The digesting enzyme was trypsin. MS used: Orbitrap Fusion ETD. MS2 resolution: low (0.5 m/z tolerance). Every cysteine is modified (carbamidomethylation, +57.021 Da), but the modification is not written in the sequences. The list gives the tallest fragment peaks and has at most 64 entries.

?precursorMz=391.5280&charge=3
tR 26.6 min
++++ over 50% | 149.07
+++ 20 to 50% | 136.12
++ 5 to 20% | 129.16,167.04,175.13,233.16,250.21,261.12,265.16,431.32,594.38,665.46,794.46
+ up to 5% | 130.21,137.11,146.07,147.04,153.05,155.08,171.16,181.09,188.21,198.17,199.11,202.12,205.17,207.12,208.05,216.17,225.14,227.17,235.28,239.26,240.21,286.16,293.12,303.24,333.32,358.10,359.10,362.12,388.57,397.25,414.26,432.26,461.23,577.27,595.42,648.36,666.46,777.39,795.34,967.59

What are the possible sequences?
TNYEAYQKR (0.99)

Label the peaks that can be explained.
136.12 -> immonium Y | 175.13 -> y1 | 188.21 -> a2 | 216.17 -> b2 | 286.16 -> y2-NH3 | 303.24 -> y2 | 333.32 -> y5++ | 414.26 -> y3-NH3 | 431.32 -> y3 | 432.26 -> y3 M+1 | 594.38 -> y4 | 595.42 -> y4 M+1 | 665.46 -> y5 | 666.46 -> y5 M+1 | 794.46 -> y6 | 795.34 -> y6 M+1

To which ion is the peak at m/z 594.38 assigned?
The peak at m/z 594.38 is the ion y4, which here means the last 4 residues (YQKR), charge 1+.